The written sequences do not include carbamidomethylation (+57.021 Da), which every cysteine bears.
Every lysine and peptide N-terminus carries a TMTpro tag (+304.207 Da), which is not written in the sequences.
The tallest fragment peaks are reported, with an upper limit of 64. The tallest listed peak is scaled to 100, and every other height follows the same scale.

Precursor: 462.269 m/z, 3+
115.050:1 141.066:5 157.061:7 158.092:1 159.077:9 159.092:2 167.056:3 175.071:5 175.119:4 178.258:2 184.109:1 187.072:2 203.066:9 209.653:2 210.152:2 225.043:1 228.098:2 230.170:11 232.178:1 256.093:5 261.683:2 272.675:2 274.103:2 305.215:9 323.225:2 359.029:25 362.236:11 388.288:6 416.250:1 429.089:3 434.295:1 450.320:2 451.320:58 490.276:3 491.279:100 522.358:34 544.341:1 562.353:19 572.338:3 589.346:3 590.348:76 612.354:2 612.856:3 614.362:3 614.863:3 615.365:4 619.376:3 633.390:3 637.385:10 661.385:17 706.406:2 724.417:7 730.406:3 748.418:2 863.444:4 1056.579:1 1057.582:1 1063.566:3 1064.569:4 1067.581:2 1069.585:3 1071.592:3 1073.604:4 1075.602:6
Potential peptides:
1) GEVASDAK [almost certain]
Monoisotopic mass: 1383.7855 Da; Matched intensity: 75%; Cleavages seen: 7 of 7; Species: Mus musculus; Measured neutral mass: 1383.785 Da
Labelled peaks:
m/z 141.07: int AS-H2O
m/z 159.08: int AS
m/z 175.07: int SD-CO
m/z 187.07: int DA
m/z 203.07: int SD
m/z 256.09: int ASD-H2O
m/z 261.68: y2++
m/z 274.10: int ASD
m/z 305.22: whole tag
m/z 362.24: b1
m/z 434.30: y1-NH3
m/z 451.32: y1
m/z 491.28: b2
m/z 522.36: y2
m/z 562.35: a3
m/z 572.34: b3-H2O
m/z 590.35: b3
m/z 619.38: y3-H2O
m/z 633.39: a4
m/z 637.39: y3
m/z 661.39: b4
m/z 706.41: y4-H2O
m/z 724.42: y4
m/z 730.41: b5-H2O
m/z 748.42: b5
m/z 863.44: b6

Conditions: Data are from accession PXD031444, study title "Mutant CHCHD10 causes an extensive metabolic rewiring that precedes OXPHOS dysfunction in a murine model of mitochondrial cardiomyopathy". The sample derives from Mus musculus. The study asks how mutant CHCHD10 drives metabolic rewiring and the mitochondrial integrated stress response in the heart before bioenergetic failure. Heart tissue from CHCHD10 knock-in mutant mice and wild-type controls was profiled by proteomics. Conditions of this sample: material: heart. Enzyme used for proteolysis: trypsin. The measurements used Orbitrap Fusion Lumos as the mass spectrometer and HCD for fragmentation.